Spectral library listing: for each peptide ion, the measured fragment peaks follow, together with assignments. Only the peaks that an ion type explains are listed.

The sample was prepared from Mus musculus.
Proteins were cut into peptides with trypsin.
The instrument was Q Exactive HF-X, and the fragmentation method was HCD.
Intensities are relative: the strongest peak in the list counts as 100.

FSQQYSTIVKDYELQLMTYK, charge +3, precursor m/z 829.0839
207.113; 96 a2
310.176; 58 y2
345.155; 50 b3-H2O
411.223; 74 y3
542.262; 58 y4
655.349; 60 y5
716.377; 49 y11^2+
783.410; 57 y6
896.489; 79 y7
916.482; 92 y15^2+
998.012; 99 y16^2+
1053.533; 70 y17-NH3^2+
1117.569; 56 y18-NH3^2+
1169.595; 63 y19^2+
1188.588; 53 y9
1303.623; 100 y10
1431.715; 74 y11
1530.782; 51 y12
Posterior probability: 99%

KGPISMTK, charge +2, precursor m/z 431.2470
70.066; 17 immonium P
74.061; 8 immonium T
84.081; 100 immonium K-NH3
86.097; 21 immonium L/I
129.102; 94 y1-H2O
130.087; 18 y1-NH3
147.113; 32 y1
230.151; 4 y2-H2O
248.161; 16 y2
338.688; 11 y6^2+
379.195; 4 y3
422.733; 14 prec-NH3^2+
466.231; 13 y4
579.312; 4 y5
614.335; 3 b6
676.369; 12 y6
715.376; 5 b7
733.392; 27 y7
Posterior probability: 99%